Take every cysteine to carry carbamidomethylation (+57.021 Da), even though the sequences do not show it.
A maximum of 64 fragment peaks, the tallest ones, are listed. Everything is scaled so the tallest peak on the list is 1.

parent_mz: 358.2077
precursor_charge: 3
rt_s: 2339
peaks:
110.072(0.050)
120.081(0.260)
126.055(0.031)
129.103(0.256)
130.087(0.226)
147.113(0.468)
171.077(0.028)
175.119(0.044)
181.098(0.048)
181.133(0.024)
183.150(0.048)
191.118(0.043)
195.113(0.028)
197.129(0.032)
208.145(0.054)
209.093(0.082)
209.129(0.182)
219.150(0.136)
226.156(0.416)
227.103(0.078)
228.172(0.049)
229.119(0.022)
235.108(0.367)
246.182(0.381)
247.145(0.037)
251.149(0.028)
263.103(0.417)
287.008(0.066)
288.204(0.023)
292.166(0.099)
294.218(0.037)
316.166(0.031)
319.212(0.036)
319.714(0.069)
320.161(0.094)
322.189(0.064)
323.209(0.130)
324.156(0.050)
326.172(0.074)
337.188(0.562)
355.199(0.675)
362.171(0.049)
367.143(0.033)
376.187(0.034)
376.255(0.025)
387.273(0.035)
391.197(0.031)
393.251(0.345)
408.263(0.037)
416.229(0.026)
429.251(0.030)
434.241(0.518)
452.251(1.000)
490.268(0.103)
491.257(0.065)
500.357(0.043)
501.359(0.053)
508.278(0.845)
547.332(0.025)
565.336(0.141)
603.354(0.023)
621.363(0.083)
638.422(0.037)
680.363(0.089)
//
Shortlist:
- KPEPLDFVK (firm, 99%)
Mods: none; Chemical formula: C51H81N11O14; Monoisotopic mass: 1071.5964 Da; Matched intensity: 85%; Protein: Zinc finger protein Pegasus (IKZF5, Q9H5V7); Organism: Homo sapiens
Peak labels:
m/z 120.081: F immonium
m/z 129.103: y1-H2O
m/z 130.087: y1-NH3
m/z 147.113: y1
m/z 197.129: y3^2+
m/z 208.145: b2-H2O
m/z 209.093: int PE-H2O
m/z 209.129: b2-NH3
m/z 219.150: int FV-CO
m/z 226.156: b2
m/z 227.103: int PE
m/z 228.172: y2-H2O
m/z 229.119: int LD
m/z 235.108: int DF-CO
m/z 246.182: y2
m/z 247.145: int FV
m/z 263.103: int DF
m/z 324.156: int PEP
m/z 326.172: int PLD
m/z 337.188: b3-H2O
m/z 355.199: b3
m/z 362.171: int DFV
m/z 376.187: int LDF
m/z 393.251: y3
m/z 434.241: b4-H2O
m/z 452.251: b4
m/z 490.268: y4-H2O
m/z 491.257: y4-NH3
m/z 508.278: y4
m/z 565.336: b5
m/z 603.354: y5-H2O
m/z 621.363: y5
m/z 680.363: b6

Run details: The sample was sourced from Homo sapiens. The digestion used trypsin. Fragmented using HCD.